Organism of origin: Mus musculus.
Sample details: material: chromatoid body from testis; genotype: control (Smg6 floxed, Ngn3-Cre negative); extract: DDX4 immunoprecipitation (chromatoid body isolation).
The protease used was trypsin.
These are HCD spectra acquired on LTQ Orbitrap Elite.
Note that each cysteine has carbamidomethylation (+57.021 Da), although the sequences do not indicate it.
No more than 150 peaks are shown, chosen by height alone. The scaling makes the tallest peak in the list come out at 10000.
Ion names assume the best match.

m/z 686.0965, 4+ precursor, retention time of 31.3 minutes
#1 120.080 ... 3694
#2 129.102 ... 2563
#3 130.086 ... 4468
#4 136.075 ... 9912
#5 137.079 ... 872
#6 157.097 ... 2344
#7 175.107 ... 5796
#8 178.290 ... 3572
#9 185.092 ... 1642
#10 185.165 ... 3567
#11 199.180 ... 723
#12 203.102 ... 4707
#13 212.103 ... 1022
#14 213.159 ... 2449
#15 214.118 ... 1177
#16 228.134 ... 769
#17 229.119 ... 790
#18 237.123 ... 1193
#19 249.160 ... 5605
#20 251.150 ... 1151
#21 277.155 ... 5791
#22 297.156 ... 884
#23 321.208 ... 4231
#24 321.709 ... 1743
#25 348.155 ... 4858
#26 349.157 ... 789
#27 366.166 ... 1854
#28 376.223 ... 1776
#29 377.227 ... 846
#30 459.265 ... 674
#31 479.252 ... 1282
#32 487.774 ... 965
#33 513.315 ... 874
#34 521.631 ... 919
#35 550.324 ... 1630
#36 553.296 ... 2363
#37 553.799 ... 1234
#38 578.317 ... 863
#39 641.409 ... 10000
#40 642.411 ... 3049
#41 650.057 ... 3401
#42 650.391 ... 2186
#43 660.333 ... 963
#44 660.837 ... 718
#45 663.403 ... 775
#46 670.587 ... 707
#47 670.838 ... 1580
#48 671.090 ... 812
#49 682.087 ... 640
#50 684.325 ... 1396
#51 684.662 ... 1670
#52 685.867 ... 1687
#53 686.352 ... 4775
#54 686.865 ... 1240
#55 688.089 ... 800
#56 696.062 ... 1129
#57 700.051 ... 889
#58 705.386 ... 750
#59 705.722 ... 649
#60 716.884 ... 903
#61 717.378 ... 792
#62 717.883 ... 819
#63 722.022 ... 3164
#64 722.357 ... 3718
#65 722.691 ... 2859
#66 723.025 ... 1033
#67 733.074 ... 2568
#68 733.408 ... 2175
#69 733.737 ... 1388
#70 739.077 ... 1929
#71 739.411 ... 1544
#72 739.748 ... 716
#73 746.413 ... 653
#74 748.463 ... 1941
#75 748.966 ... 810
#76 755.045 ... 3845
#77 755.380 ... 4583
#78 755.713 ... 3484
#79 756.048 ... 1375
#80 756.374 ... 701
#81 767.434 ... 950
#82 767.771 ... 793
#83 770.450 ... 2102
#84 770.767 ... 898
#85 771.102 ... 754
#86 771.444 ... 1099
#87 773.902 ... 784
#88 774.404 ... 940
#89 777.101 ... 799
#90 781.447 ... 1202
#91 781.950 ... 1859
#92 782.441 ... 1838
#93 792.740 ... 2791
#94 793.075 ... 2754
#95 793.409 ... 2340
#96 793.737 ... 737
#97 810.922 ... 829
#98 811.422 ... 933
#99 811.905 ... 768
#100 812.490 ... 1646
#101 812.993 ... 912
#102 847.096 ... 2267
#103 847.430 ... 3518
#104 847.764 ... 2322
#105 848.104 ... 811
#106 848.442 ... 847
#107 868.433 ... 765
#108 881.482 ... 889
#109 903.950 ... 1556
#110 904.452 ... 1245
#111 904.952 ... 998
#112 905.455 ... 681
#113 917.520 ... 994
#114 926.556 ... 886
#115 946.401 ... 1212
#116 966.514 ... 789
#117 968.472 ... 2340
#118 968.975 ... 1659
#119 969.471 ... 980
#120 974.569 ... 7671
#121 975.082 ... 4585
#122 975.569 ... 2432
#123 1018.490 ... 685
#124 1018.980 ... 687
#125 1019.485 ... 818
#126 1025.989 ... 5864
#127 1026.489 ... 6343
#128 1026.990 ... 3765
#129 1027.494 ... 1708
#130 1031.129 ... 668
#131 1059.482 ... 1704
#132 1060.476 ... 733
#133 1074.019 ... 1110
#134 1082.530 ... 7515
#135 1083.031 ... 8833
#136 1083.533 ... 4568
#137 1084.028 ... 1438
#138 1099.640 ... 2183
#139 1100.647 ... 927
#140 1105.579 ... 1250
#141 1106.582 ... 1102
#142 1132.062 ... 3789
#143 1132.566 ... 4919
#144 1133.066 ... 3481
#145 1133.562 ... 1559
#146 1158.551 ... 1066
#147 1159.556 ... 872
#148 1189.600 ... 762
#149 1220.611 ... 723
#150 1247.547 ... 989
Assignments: Imm-F = 120.080, y1-H2O = 129.102, y1-NH3 = 130.086, Imm-Y = 136.075, Imm-Y+i = 137.079, a2 = 175.107, b2-H2O = 185.092, internal LV-CO = 185.165, b2 = 203.102, internal LV = 213.159, internal LD = 229.119, internal YL-CO = 249.160, internal YL = 277.155, y5^2 = 321.208, y5^2+i = 321.709, b3-H2O = 348.155, b3-H2O+i = 349.157, b3 = 366.166, internal YLV = 376.223, internal YLV+i = 377.227, y7^2 = 459.265, b4 = 479.252, y8^2 = 487.774, a5 = 550.324, y9^2 = 553.296, y9^2+i = 553.799, b5 = 578.317, y5 = 641.409, y5+i = 642.411, y22^4 = 660.837, y17^3 = 684.325, y17^3+i = 684.662, y18^3 = 722.022, y18^3+i = 722.357, y18^3+2i = 722.691, y18^3+3i = 723.025, y19^3 = 755.045, y19^3+i = 755.380, y19^3+2i = 755.713, y19^3+3i = 756.048, y6 = 770.450, y20^3 = 792.740, y20^3+i = 793.075, y20^3+2i = 793.409, y20^3+3i = 793.737, y13^2 = 810.922, y13^2+i = 811.422, y21^3 = 847.096, y21^3+i = 847.430, y21^3+2i = 847.764, y21^3+3i = 848.104, y14^2 = 868.433, y15^2 = 903.950, y15^2+i = 904.452, y15^2+2i = 904.952, y15^2+3i = 905.455, y7 = 917.520, y16^2 = 968.472, y16^2+i = 968.975, y16^2+2i = 969.471, y17^2 = 1025.989, y17^2+i = 1026.489, y17^2+2i = 1026.990, y17^2+3i = 1027.494, y18-NH3^2 = 1074.019, y18^2 = 1082.530, y18^2+i = 1083.031, y18^2+2i = 1083.533, y18^2+3i = 1084.028, y9 = 1105.579, y9+i = 1106.582, y19^2 = 1132.062, y19^2+i = 1132.566, y19^2+2i = 1133.066, y19^2+3i = 1133.562, y10 = 1220.611
Assignment: TTYLVLDEADRMLDMGFEPQIRK
Reliability: 0.99
Error: +0.2 ppm | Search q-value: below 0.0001 | Protein: Probable ATP-dependent RNA helicase DDX5 (Ddx5, Q61656) | Position in protein: 242-264 | Species: Mus musculus | Precursor neutral mass: 2740.357 Da | Stretches of unproven order: R11-L13, P19-K23